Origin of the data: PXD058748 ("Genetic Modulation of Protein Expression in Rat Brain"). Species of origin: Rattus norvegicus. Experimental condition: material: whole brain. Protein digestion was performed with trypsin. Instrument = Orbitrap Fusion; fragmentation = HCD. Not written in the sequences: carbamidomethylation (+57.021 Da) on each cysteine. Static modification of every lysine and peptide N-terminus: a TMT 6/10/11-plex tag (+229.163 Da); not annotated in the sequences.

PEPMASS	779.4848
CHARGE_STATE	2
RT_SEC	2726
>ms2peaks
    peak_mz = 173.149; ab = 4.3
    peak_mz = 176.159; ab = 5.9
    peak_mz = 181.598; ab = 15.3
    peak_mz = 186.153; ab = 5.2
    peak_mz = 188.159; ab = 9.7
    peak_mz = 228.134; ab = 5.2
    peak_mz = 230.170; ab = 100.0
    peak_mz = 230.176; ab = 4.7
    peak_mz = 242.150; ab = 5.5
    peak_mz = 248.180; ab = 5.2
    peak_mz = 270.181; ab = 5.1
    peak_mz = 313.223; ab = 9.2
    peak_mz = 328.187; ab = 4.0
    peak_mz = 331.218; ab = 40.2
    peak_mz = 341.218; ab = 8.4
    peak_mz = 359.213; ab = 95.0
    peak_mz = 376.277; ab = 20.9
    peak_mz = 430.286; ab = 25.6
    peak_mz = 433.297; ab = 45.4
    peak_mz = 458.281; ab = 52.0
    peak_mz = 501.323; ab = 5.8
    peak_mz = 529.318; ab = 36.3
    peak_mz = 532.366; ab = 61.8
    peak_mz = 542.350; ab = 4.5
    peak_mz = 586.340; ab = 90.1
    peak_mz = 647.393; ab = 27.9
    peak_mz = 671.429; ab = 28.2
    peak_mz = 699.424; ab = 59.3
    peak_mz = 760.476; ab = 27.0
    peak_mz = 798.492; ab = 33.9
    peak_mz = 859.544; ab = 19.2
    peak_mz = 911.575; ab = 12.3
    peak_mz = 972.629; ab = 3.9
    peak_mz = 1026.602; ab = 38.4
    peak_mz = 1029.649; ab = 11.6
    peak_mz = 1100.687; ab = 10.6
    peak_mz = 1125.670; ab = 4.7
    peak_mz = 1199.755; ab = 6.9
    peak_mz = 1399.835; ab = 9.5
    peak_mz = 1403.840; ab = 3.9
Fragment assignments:
- 376.277: y1 +K
- 433.297: y2 +G
- 532.366: y3 +V
- 647.393: y4 +D
- 760.476: y5 +L
- 859.544: y6 +V
- 972.629: y7 +I
- 1029.649: y8 +G
- 1100.687: y9 +A
- 1199.755: y10 +V
- 359.213: b1 +E
- 458.281: b2 +V
- 529.318: b3 +A
- 586.340: b4 +G
- 699.424: b5 +I
- 798.492: b6 +V
- 911.575: b7 +L
- 1026.602: b8 +D
- 1125.670: b9 +V
- 331.218: a1
- 430.286: a2
- 501.323: a3
- 671.429: a5
- 228.134: internal VAG
- 242.150: internal AGI
- 270.181: internal GIV
- 328.187: internal VLD
- 341.218: internal VAGI
- 230.170: tag ion
Peptide candidates:
1) EVAGIVLDVGK | confident
Modified residues: only the fixed ones
Monoisotopic mass: 1556.9543 Da
Mass error: +0.5 ppm
Matched intensity: 92%
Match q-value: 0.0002
Precursor neutral mass: 1556.955 Da
Residues the ladder does not order: none